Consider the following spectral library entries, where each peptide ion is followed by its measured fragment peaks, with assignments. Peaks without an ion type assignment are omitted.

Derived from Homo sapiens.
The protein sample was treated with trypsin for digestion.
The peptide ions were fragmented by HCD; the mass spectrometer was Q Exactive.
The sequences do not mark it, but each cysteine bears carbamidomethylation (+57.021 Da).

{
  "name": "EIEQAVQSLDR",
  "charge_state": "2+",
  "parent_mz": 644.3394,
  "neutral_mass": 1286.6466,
  "peakList": {"101.07": [36.9, "Q immonium"],"102.06": [56.1, "a1"],"175.12": [93.2, "y1"],"200.11": [22.0, "internal QA"],"215.14": [100.0, "a2"],"225.13": [26.6, "b2-H2O"],"243.14": [31.1, "b2"],"354.17": [20.8, "b3-H2O"],"482.23": [20.6, "b4-H2O"],"490.27": [50.3, "y4"],"553.27": [20.1, "b5-H2O"],"601.30": [24.3, "y5-NH3"],"618.33": [76.5, "y5"],"717.40": [79.0, "y6"],"788.44": [84.4, "y7"],"916.50": [43.2, "y8"],"1045.54": [53.6, "y9"]}
}
Probability correct: 0.99

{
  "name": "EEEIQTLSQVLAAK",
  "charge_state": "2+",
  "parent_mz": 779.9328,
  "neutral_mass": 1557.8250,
  "peakList": {"129.10": [62.5, "y1-H2O"],"130.09": [29.5, "y1-NH3"],"147.11": [78.4, "y1"],"201.13": [35.4, "y2-NH3"],"231.10": [35.2, "a2"],"241.09": [74.8, "b2-H2O"],"259.10": [48.5, "b2"],"289.19": [35.0, "y3"],"370.13": [54.6, "b3-H2O"],"388.14": [83.3, "b3"],"716.43": [70.5, "y7"],"829.51": [47.8, "y8"],"930.58": [100.0, "y9"],"1041.60": [40.3, "y10-NH3"],"1058.63": [82.1, "y10"],"1171.71": [28.4, "y11"]}
}
Probability correct: 0.99

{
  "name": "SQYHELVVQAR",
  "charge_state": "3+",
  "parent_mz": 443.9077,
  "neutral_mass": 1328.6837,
  "peakList": {"102.06": [24.9, "E immonium"],"110.07": [57.4, "H immonium"],"136.08": [27.7, "Y immonium"],"175.12": [46.0, "y1"],"216.10": [24.6, "b2"],"246.16": [17.6, "y2"],"374.22": [62.4, "y3"],"430.18": [19.2, "internal YHE"],"473.29": [100.0, "y4"],"476.27": [18.2, "y8++"],"572.36": [39.4, "y5"],"645.28": [30.8, "b5"],"758.35": [36.8, "b6"],"814.49": [38.5, "y7"],"857.41": [18.1, "b7"]}
}
Probability correct: 0.99